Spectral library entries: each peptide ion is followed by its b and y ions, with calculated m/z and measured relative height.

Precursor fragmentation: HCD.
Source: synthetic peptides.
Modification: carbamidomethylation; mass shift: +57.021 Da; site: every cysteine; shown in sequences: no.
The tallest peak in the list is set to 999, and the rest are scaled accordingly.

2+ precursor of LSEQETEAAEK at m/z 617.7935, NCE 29
147.113 = 190 "y1"
201.123 = 709 "b2"
347.193 = 310 "y3"
418.230 = 350 "y4"
517.735 = 250 "y9++"
561.251 = 290 "y10++"
648.320 = 759 "y6"
777.362 = 799 "y7"
888.395 = 270 "b8"
905.421 = 599 "y8"
1034.464 = 919 "y9"
1121.496 = 999 "y10"

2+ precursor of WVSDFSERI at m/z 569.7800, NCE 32
132.102 = 20 "y1"
286.155 = 90 "b2"
288.203 = 30 "y2"
373.187 = 10 "b3"
417.246 = 20 "y3"
504.278 = 90 "y4"
651.346 = 230 "y5"
766.373 = 110 "y6"
853.405 = 999 "y7"
952.473 = 230 "y8"
1007.458 = 40 "b8"

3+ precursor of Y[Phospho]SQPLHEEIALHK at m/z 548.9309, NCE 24
147.113 = 20 "y1"
284.172 = 10 "y2"
331.069 = 80 "b2"
459.128 = 110 "b3"
468.293 = 30 "y4"
488.764 = 110 "y8++"
545.306 = 30 "y9++"
581.377 = 20 "y5"
593.833 = 999 "y10++"
657.862 = 90 "y11++"
701.378 = 90 "y12++"
839.462 = 10 "y7"
1064.408 = 10 "b8"

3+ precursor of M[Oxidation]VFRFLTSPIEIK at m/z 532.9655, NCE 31
147.113 = 320 "y1"
247.111 = 170 "b2"
260.197 = 619 "y2"
275.644 = 210 "b4++"
300.192 = 569 "y5++"
343.708 = 160 "y6++"
349.178 = 280 "b5++"
389.239 = 160 "y3"
394.180 = 20 "b3"
394.232 = 10 "y7++"
405.720 = 90 "b6++"
456.244 = 120 "b7++"
499.760 = 30 "b8++"
502.324 = 130 "y4"
548.286 = 20 "b9++"
550.281 = 150 "b4"
599.376 = 869 "y5"
602.358 = 100 "y10++"
669.350 = 60 "b11++"
675.893 = 999 "y11++"
686.408 = 480 "y6"
697.349 = 370 "b5"
725.427 = 260 "y12++"
787.456 = 589 "y7"
810.433 = 190 "b6"
900.540 = 30 "y8"
911.481 = 80 "b7"
998.513 = 80 "b8"
1047.609 = 20 "y9"
1337.692 = 10 "b11"

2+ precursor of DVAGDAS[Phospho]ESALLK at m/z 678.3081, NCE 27
147.113 = 260 "y1"
215.103 = 999 "b2"
260.197 = 230 "y2"
286.140 = 320 "b3"
343.161 = 80 "b4"
373.281 = 90 "y3"
444.318 = 80 "y4"
507.231 = 50 "y9++"
529.225 = 40 "b6"
531.350 = 180 "y5"
535.742 = 80 "y10++"
571.260 = 749 "y11++"
620.795 = 160 "y12++"
827.391 = 200 "y7"
898.428 = 200 "y8"
1013.455 = 190 "y9"
1070.477 = 649 "y10"
1141.514 = 679 "y11"

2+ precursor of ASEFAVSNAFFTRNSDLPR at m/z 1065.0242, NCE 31
175.119 = 110 "y1"
272.172 = 140 "y2"
288.119 = 30 "b3"
385.256 = 999 "y3"
435.187 = 40 "b4"
500.283 = 20 "y4"
506.225 = 70 "b5"
605.293 = 30 "b6"
701.358 = 50 "y6"
847.934 = 20 "y15++"
877.405 = 20 "b9"
921.468 = 100 "y16++"
1744.792 = 110 "b16"

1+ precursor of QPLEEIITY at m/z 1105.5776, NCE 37
182.081 = 187 "y1"
226.119 = 312 "b2"
283.129 = 437 "y2"
339.203 = 999 "b3"
468.245 = 375 "b4"
597.288 = 812 "b5"
710.372 = 312 "b6"
924.504 = 187 "b8"

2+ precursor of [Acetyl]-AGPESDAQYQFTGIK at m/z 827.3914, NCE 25
147.113 = 390 "y1"
171.076 = 50 "b2"
260.197 = 120 "y2"
268.129 = 200 "b3"
317.218 = 579 "y3"
397.172 = 500 "b4"
418.266 = 500 "y4"
484.204 = 250 "b5"
565.334 = 619 "y5"
599.231 = 190 "b6"
670.268 = 260 "b7"
693.393 = 519 "y6"
742.357 = 749 "y13++"
770.868 = 999 "y14++"
856.456 = 909 "y7"
961.390 = 220 "b9"
984.515 = 500 "y8"
1055.552 = 769 "y9"
1170.579 = 619 "y10"
1236.517 = 120 "b11"
1257.611 = 609 "y11"
1386.654 = 120 "y12"